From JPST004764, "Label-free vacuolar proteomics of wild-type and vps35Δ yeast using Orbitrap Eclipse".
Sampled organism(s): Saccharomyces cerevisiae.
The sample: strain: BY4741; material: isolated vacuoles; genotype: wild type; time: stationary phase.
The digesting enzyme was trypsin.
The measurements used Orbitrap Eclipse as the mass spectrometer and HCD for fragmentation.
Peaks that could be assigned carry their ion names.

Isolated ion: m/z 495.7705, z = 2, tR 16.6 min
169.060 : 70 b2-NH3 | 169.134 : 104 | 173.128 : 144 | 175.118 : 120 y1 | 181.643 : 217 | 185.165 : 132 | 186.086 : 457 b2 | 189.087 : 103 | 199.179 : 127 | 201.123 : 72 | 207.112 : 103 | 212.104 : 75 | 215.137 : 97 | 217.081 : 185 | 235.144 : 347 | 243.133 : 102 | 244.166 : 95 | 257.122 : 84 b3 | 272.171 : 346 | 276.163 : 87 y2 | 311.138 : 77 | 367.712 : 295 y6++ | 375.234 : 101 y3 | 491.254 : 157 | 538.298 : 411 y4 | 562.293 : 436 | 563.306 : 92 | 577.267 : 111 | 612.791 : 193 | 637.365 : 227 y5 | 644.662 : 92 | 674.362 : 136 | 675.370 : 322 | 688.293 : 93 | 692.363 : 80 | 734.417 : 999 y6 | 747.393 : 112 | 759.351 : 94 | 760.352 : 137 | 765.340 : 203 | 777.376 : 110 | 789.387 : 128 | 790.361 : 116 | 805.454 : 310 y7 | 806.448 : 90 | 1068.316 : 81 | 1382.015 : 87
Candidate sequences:
* ANAPVYVTR | 0.99
Theoretical neutral mass: 989.5294 Da | Matched intensity: 38% | Bonds covered: 7 of 8 | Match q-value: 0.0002 | Protein: 3-keto-steroid reductase ERG27 (ERG27, Q12452) | Residues: 275-283 | Organism: Saccharomyces cerevisiae | Cleavage: one end was not made by the enzyme